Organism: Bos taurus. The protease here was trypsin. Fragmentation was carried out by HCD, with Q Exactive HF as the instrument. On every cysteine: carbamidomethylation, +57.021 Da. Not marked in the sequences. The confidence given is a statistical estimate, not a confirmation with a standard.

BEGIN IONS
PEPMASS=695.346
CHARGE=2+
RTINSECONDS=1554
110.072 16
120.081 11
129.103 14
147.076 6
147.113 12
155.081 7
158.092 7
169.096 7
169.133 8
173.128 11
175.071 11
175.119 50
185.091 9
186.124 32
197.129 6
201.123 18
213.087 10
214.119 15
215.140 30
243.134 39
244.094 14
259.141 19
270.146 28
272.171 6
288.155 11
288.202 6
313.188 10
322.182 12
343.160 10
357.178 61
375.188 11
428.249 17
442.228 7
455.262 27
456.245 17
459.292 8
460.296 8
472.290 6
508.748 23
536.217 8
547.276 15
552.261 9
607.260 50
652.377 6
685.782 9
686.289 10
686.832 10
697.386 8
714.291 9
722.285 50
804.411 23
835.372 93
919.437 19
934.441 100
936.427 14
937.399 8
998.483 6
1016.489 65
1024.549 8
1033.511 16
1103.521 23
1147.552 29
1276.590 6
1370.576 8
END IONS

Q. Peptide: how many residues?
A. Number of residues: 12.

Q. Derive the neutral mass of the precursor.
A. Subtract 1.00728 from the m/z and multiply the result by 2: 1388.677 Da.

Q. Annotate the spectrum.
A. 175.119 -> y1 +R, 607.260 -> y5, 722.285 -> y6 +D, 835.372 -> y7 +L, 934.441 -> y8 +V, 1033.511 -> y9 +V, 1147.552 -> y10 +N, 1276.590 -> y11 +E, 243.134 -> b2 +IE, 357.178 -> b3 +N, 456.245 -> b4 +V, 158.092 -> y1-NH3, 1016.489 -> y9-NH3, 508.748 -> y9-NH3^2, 215.140 -> a2, 428.249 -> a4, 686.832 -> prec-NH3^2, 186.124 -> internal-NV-CO, 214.119 -> internal-NV, 244.094 -> internal-EN, 313.188 -> internal-NVV, 343.160 -> internal-ENV, 442.228 -> internal-ENVV

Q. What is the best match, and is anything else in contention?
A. IENVVLDANCSR
Estimated probability: 0.99

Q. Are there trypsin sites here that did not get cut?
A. Count: 0.

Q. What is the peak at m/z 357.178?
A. What appears at m/z 357.178 is b3, namely the first 3 residues (IEN), charge 1+.

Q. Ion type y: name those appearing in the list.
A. y1, y5, y6, y7, y8, y9, y10 and y11.